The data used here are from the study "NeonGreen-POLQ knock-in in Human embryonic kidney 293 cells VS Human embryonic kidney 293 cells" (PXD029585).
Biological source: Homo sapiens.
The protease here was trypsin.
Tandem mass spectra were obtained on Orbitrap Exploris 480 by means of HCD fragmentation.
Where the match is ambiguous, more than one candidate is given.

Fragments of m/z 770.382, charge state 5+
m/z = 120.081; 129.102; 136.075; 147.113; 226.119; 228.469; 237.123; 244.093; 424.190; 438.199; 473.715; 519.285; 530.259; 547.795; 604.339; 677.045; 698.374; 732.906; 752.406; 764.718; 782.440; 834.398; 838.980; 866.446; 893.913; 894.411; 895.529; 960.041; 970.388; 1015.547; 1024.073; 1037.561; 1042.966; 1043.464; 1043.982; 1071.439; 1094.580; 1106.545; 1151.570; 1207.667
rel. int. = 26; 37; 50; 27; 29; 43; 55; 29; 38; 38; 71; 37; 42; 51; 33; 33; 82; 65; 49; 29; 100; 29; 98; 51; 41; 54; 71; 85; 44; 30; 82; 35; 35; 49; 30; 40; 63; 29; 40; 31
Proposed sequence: YRYQDEDTPPQEHISPQITNEVIGPELVHVSEK
Match probability: 0.90
Mods: none
Elemental formula: C169H259N45O58
Theoretical neutral mass: 3846.8701 Da
Share of listed intensity explained: 32%
Backbone bonds with an ion: 8 of 32
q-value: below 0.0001
Protein: Disks large homolog 1 (DLG1, Q12959)
Residues: 108-140
Taxon: Homo sapiens
Measured neutral mass: 3846.874 Da
Order not fixed by the main ion series: Y1-D7, P9-Q17, I18-V22, P25-L27, V28-E32
Peak annotations: {"y1-H2O": 129.102, "imm. Y": 136.075, "y1": 147.113, "y9++": 519.285, "y10++": 547.795, "y11++": 604.339, "y6": 698.374, "b7": 970.388, "y9": 1037.561, "b17++": 1042.966, "b17++ M+1": 1043.464, "b8": 1071.439, "y10": 1094.580, "y11": 1207.667}